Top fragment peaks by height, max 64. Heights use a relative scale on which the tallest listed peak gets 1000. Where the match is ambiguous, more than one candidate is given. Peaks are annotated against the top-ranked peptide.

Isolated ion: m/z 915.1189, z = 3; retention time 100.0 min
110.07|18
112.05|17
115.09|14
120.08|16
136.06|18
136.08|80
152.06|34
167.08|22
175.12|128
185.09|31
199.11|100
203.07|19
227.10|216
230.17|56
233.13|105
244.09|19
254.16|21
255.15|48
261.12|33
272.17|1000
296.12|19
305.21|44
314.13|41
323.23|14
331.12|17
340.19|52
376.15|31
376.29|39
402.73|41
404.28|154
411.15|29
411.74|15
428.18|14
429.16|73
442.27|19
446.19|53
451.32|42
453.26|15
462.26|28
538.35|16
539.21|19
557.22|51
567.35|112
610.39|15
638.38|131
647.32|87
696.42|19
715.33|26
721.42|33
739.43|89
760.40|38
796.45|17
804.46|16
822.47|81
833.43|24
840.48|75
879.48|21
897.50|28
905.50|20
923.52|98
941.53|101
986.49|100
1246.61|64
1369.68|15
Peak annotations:
136.08  Y immonium
175.12  y1
199.11  TP internal
203.07  SD internal
227.10  PE internal
233.13  PY-CO internal
244.09  DQ internal
254.16  y2-H2O
255.15  y2-NH3
261.12  PY internal
272.17  y2
296.12  PES-H2O internal
305.21  cleaved tag
314.13  PES internal
331.12  SDQ internal
340.19  PEL internal
376.15  PYD internal
376.29  a1
404.28  b1
428.18  SDQP internal
429.16  PESD internal
557.22  PESDQ internal
567.35  b2
610.39  a3
638.38  b3
647.32  y5
715.33  PELPYD internal
721.42  b4-H2O
739.43  b4
760.40  y6
822.47  b5-H2O
840.48  b5
923.52  b6-H2O
941.53  b6
986.49  y8
1246.61  y10
1369.68  b10
Sequences that fit:
1. [+304.2071]-VYATTTPESDQPYPELPYDPR, probability 99%
Mods: a TMTpro tag on the N-terminus; Theoretical neutral mass: 2742.3349 Da; Explained intensity: 84%; Bond coverage: 13 of 20; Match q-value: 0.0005; Protein match: Protein NDNF (NDNF, Q8TB73); Species: Homo sapiens; Order not fixed by the main ion series: P7-D10, P12-Y13, P14-E15, P17-D19

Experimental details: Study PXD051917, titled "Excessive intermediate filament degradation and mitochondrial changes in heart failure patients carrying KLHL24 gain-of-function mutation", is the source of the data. The sample analysed here came from Homo sapiens. Digestion protease: trypsin. Instrument = Orbitrap Exploris 480; fragmentation = HCD.